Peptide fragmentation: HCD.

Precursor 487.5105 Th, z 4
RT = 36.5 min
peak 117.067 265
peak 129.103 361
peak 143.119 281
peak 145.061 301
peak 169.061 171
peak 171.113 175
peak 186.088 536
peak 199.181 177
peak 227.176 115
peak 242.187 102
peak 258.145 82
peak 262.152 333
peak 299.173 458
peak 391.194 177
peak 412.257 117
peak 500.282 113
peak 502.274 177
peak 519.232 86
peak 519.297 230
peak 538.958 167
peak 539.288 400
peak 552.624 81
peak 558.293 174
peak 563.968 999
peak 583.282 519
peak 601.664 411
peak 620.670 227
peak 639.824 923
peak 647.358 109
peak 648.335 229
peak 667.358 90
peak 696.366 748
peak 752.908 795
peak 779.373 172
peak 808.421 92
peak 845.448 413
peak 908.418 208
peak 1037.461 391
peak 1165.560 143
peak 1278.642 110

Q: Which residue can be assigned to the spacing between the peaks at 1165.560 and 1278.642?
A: Observed difference: 113.082. Matching residue: leucine or isoleucine (L/I). Residue mass: 113.084.

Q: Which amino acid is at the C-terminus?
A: Arginine (R)

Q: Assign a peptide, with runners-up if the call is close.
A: SGLGQLILKEEMEKESR
How sure: very strong

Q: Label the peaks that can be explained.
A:
a2	117.07
internal GL-CO	143.12
b2	145.06
internal GL	171.11
internal GQ	186.09
internal LI-CO	199.18
internal LI	227.18
internal LK	242.19
b3	258.15
y2	262.15
internal LGQ	299.17
y3	391.19
internal LGQL	412.26
y12+++	502.27
y8++	519.23
b6-NH3	539.29
y14+++	563.97
y9++	583.28
y15+++	601.66
y16+++	620.67
y10++	639.82
y5	648.34
y11++	696.37
y12++	752.91
y6	779.37
y13-NH3++	808.42
y14++	845.45
y7	908.42
y8	1037.46
y9	1165.56
y10	1278.64

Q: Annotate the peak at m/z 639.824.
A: The peak at m/z 639.824 is y10++: the last 10 residues (LKEEMEKESR), charge 2+.

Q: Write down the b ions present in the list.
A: b2 and b3.

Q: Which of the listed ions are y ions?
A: y2, y3, y5, y6, y7, y8, y9, y10, y11, y12, y14, y15 and y16.

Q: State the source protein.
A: Actin-binding LIM protein 1 (ABLIM1, O14639), residues 612 to 628.